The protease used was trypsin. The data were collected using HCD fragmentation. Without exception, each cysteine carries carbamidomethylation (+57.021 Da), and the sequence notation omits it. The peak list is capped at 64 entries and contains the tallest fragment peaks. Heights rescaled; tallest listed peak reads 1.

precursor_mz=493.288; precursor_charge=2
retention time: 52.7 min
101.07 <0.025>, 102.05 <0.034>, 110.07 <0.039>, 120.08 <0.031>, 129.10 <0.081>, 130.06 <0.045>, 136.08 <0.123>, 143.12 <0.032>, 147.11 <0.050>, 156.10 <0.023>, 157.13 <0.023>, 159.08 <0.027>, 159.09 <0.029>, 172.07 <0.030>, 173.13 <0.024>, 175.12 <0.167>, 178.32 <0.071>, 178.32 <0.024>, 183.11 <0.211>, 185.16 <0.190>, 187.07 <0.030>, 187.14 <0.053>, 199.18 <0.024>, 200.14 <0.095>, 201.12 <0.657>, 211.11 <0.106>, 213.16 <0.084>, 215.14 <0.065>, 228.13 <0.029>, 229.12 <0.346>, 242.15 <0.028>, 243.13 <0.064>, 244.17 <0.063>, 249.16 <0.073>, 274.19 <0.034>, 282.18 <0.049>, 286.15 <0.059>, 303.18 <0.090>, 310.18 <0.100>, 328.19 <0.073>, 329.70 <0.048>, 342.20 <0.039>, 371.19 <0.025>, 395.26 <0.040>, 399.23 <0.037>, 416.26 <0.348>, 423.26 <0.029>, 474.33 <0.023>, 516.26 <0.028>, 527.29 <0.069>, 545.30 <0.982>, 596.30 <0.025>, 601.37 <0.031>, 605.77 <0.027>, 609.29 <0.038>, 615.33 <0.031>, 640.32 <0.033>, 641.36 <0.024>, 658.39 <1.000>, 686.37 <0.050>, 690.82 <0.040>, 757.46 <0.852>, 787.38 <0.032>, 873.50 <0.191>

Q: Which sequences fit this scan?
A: EVVIELQR
Match probability: 0.99
Could also be: none close

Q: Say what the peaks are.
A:
immonium Q 101.07
a1 102.05
y1 175.12
VI-CO internal 185.16
a2 201.12
b2-H2O 211.11
VI internal 213.16
IE-CO internal 215.14
b2 229.12
LQ internal 242.15
IE internal 243.13
y2-NH3 286.15
y2 303.18
b3-H2O 310.18
b3 328.19
y5^2 329.70
VIE internal 342.20
ELQ internal 371.19
y3-NH3 399.23
y3 416.26
b4-H2O 423.26
y4-H2O 527.29
y4 545.30
y5-NH3 641.36
y5 658.39
y6 757.46